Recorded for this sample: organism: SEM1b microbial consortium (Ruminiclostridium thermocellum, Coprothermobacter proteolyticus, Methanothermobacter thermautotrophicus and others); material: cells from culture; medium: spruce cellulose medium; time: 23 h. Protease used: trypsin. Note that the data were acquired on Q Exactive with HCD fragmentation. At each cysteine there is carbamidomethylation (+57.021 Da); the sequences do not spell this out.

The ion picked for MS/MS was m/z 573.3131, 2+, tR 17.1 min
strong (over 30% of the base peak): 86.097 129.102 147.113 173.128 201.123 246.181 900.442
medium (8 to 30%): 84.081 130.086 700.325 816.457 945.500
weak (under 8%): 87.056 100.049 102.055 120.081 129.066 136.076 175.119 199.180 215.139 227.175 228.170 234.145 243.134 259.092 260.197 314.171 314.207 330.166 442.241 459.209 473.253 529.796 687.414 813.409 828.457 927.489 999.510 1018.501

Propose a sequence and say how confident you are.
SLEEIRGDVK 0.99

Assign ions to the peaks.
{"a2": 173.128, "y2": 246.181, "b8": 900.442, "y1": 147.113, "y1-18": 129.102, "b2": 201.123, "imm(L/I)": 86.097, "y8": 945.500, "y1-17": 130.086, "imm(K-17)": 84.081, "y7": 816.457, "b9": 999.510, "y2-18": 228.170, "y6": 687.414, "y8^2": 473.253, "y8-18": 927.489, "imm(E)": 102.055, "y9^2": 529.796, "b3": 330.166, "int(LE)": 243.134, "int(LE-28)": 215.139, "int(IRGD)": 442.241, "b4": 459.209, "int(EE)": 259.092}

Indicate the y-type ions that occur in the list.
y1, y2, y6, y7, y8 and y9.

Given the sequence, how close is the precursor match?
Calc. m/z 573.3117, error +2.5 ppm.

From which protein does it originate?
Peptide chain release factor 2 (prfB, B5Y946, Coprothermobacter proteolyticus), residues 304 to 313.